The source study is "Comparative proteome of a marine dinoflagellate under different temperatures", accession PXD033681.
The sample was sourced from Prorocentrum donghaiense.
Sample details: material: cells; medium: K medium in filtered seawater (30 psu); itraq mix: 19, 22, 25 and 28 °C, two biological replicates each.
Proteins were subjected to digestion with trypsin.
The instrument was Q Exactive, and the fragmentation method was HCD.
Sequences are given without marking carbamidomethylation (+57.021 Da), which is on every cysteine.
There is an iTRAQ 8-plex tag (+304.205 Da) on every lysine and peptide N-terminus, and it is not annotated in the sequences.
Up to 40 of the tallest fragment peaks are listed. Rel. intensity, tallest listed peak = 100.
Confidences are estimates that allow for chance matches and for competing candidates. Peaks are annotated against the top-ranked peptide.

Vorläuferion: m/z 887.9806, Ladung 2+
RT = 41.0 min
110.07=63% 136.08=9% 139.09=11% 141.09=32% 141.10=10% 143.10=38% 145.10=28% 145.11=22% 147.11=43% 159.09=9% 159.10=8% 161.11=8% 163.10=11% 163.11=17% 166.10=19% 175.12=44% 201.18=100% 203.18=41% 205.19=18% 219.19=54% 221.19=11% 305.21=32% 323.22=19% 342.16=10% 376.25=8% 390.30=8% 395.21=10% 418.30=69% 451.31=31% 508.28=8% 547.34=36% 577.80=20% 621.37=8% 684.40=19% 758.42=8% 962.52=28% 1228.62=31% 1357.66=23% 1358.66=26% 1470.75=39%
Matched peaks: 175.12 y1 +R, 395.21 y3 +GY, 508.28 y4 +L, 621.37 y5 +I, 758.42 y6 +H, 962.52 y8 +GF, 1228.62 y10 +HE, 1357.66 y11 +E, 418.30 b1 +L, 547.34 b2 +E, 684.40 b3 +H, 577.80 b7 2+, 390.30 a1, 110.07 imm. H, 136.08 imm. Y, 305.21 whole tag, 1358.66 y11 M+1
Best candidate: LEHEGFHILGYR 99%
Modifications: only the fixed ones; Elemental formula: C75[13C]7H123N22[15N]O21; Calculated monoisotopic mass: 1773.9469 Da; Explained intensity: 43%; From protein: RING-type E3 ubiquitin transferase (PCOR1329_LOCUS31139, A0ABN9SNK4); Residues the ladder does not order: G5-F6, G10-Y11